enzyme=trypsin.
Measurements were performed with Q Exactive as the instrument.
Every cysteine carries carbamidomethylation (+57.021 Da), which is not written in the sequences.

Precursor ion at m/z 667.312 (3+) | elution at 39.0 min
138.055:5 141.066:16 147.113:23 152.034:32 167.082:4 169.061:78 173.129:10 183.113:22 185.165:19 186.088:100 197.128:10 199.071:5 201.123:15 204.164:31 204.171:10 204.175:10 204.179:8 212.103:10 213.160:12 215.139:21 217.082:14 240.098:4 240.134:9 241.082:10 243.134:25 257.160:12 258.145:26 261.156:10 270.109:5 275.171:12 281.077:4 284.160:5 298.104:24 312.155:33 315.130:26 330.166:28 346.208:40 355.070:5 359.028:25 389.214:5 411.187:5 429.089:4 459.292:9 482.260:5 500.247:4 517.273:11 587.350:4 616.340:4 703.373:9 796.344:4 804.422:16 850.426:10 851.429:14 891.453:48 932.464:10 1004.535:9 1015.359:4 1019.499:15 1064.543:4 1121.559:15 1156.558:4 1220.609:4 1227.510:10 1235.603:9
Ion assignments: y1 +K 147.11, y2 +Q 275.17, y3 +A 346.21, y4 +I 459.29, y5 +Q 587.35, y8 +ESE 932.46, y9 +S 1019.50, y10 +H 1156.56, b2 +GQ 186.09, b3 +E 315.13, y2-H2O 257.16, y2-NH3 258.15, b2-NH3 169.06, b3-NH3 298.10, b4-NH3 411.19
ID: GQELVDSDHSESEQIAQK
How sure: firm
Other possibilities: n/a
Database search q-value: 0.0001; Neutral mass: 1998.914 Da; Stretches of unproven order: G1-Q2, L4-D8, E11-E13
Another precursor seems to contribute: LSEISTSVQQNK [z=2] - b2 201.12, y2 261.16, b3 330.17, y3 389.21, y4 517.27, y5 616.34, y6 703.37, y7 804.42, y8 891.45, y9 1004.54, y11 1220.61